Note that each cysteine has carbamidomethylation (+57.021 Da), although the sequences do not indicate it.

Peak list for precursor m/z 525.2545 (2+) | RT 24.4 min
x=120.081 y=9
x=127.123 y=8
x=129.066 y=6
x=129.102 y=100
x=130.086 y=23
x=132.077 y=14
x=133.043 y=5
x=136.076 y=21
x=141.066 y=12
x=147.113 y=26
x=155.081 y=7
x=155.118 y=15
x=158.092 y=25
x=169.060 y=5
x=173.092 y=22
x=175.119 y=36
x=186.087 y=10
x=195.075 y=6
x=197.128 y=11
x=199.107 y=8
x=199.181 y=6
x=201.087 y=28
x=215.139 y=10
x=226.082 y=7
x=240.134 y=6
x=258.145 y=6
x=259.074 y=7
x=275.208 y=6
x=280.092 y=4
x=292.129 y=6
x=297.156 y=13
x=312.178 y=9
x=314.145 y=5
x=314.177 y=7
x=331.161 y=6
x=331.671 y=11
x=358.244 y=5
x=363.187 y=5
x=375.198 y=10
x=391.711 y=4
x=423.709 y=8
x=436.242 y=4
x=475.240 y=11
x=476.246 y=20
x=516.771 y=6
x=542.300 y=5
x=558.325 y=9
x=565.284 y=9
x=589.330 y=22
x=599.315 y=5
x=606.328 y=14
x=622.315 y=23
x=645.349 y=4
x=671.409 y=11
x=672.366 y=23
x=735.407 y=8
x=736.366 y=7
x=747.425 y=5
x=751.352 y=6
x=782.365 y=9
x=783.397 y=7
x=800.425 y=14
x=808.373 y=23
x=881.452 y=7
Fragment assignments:
* 175.119 = y1
* 375.198 = y3
* 476.246 = y4
* 589.330 = y5
* 736.366 = y6
* 186.087 = b2
* 314.145 = b3
* 672.366 = y6-CH4SO
* 800.425 = y7-CH4SO
* 423.709 = y7-H2O++
* 169.060 = b2-NH3
* 158.092 = a2
Peptide candidates:
  NAQM(ox)LTAER 0.99
Elemental formula: C41H72N14O16S; Theoretical neutral mass: 1048.4971 Da; Matched intensity: 23%; Backbone bonds with an ion: 6 of 8

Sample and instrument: Protease used: trypsin. The experiment used Q Exactive as its mass spectrometer.